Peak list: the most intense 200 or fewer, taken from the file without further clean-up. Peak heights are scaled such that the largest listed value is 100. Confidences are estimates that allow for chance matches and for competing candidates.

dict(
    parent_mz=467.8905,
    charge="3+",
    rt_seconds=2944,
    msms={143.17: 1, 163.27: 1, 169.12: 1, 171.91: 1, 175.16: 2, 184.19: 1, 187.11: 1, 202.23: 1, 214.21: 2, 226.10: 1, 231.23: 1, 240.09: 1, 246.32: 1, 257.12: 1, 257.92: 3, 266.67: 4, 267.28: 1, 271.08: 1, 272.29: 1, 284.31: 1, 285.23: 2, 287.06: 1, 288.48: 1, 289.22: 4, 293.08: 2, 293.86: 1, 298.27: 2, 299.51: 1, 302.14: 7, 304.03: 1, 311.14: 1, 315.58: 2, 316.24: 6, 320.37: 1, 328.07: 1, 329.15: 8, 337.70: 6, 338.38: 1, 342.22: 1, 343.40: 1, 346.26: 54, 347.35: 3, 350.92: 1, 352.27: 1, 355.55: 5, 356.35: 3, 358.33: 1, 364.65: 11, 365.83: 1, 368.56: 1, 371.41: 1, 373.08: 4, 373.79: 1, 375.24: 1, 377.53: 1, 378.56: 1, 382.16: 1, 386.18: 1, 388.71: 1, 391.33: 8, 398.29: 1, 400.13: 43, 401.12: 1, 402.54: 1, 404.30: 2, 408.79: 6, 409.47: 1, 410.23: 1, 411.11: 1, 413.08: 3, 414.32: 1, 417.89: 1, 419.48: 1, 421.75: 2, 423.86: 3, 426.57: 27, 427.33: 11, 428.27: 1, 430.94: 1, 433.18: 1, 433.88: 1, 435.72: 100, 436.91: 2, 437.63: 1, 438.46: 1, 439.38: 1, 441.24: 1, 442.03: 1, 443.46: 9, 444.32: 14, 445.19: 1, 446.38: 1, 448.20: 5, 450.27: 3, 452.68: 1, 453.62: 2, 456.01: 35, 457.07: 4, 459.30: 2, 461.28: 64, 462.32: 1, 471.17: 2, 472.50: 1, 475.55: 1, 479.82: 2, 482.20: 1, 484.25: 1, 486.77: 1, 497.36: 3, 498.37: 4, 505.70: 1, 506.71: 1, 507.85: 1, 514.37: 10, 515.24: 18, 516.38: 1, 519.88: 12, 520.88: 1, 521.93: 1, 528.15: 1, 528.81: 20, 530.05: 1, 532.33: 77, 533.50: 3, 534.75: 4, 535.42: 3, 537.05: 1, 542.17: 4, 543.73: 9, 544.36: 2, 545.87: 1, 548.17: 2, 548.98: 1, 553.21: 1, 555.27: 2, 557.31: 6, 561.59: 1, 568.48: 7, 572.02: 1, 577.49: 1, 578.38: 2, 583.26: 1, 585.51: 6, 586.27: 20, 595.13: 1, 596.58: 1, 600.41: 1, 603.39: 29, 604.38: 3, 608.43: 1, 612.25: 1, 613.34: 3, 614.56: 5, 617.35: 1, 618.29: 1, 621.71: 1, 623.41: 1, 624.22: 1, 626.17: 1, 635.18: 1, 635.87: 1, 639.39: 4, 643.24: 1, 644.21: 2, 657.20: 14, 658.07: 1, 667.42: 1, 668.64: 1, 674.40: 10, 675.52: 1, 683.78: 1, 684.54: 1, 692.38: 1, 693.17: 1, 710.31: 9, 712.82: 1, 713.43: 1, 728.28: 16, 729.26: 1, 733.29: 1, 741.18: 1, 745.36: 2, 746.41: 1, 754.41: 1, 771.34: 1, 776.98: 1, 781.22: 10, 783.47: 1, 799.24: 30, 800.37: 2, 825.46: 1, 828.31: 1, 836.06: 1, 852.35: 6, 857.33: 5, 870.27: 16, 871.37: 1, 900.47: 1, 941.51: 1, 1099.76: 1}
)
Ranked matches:
- GGNSGAAAAAAAADGNR 0.99
Precursor error: +7.4 ppm
Bonds covered: 10 of 16
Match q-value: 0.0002
Residues whose order the peaks leave open: G1-S4, G5-A8
Fragment annotation: y1 (175.16); y2 (289.22); b4 (316.24); b9^2+ or y3-NH3 (329.15); y3 (346.26); b11-H2O^2+ (391.33); b11^2+ (400.13); y9^2+ (408.79); b12^2+ (435.72); b6 or y10^2+ (444.32); y4 (461.28); y4 iso1 (462.32); y5-H2O (514.37); b7 or y12^2+ (515.24); b14-H2O^2+ (519.88); b14^2+ (528.81); y5 (532.33); y5 iso1 (533.50); y13^2+ (543.73); b15^2+ (557.31); b8 (586.27); y6 (603.39); y6 iso1 (604.38); b9-H2O (639.39); b9 (657.20); b9 iso1 (658.07); y7 (674.40); y7 iso1 (675.52); b10-H2O (710.31); b10 (728.28); b10 iso1 (729.26); b11 (799.24); b11 iso1 (800.37); b12 (870.27); b12 iso1 (871.37)

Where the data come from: The material is from Trichonephila clavipes. Sample conditions: material: dragline silk. Cleaved with trypsin. MS used: LTQ Orbitrap. Fragments were measured at unit resolution, so match them within 0.5 m/z.